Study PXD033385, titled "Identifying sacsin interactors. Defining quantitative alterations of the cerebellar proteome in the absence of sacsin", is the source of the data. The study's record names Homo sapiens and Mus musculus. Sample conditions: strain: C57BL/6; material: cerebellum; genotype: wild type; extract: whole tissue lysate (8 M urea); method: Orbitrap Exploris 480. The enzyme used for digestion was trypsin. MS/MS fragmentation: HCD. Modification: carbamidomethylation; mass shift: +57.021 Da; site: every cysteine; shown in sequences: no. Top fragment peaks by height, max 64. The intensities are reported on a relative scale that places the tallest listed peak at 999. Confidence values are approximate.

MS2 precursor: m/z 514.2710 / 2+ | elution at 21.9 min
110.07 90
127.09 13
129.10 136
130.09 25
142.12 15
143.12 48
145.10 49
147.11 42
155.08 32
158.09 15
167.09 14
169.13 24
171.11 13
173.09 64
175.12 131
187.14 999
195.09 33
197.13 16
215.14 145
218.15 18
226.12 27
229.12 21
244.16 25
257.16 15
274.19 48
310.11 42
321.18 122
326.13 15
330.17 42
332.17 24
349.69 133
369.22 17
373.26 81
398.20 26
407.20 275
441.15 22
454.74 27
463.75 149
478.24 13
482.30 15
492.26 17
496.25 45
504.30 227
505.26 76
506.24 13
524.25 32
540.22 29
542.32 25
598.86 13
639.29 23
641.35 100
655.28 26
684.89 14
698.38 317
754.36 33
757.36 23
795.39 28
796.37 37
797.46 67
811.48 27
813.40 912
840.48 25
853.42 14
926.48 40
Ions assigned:
175.12 → y_1
274.19 → y_2
373.26 → y_3
504.30 → y_4
641.35 → y_5
321.18 → y_5 2+
698.38 → y_6
349.69 → y_6 2+
813.40 → y_7
407.20 → y_7 2+
926.48 → y_8
463.75 → y_8 2+
215.14 → b_2
330.17 → b_3
524.25 → b_5
655.28 → b_6
754.36 → b_7
853.42 → b_8
158.09 → y_1-NH3
257.16 → y_2-NH3
795.39 → y_7-H2O
796.37 → y_7-NH3
398.20 → y_7-H2O 2+
454.74 → y_8-H2O 2+
197.13 → b_2-H2O
506.24 → b_5-H2O
187.14 → a_2
496.25 → a_5
505.26 → prec-H2O 2+
167.09 → internal-GH-CO
195.09 → internal-GH
229.12 → internal-LD
310.11 → internal-DGH
326.13 → internal-GHM
441.15 → internal-DGHM
110.07 → imm H
Match: TLDGHMVVR
Confidence: 99%
Also possible: n/a
Modifications: none
Formula: C43H74N14O13S
Calculated mass: 1026.5280 Da
Backbone bonds with an ion: 8 of 8
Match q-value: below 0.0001
Measured neutral mass: 1026.527 Da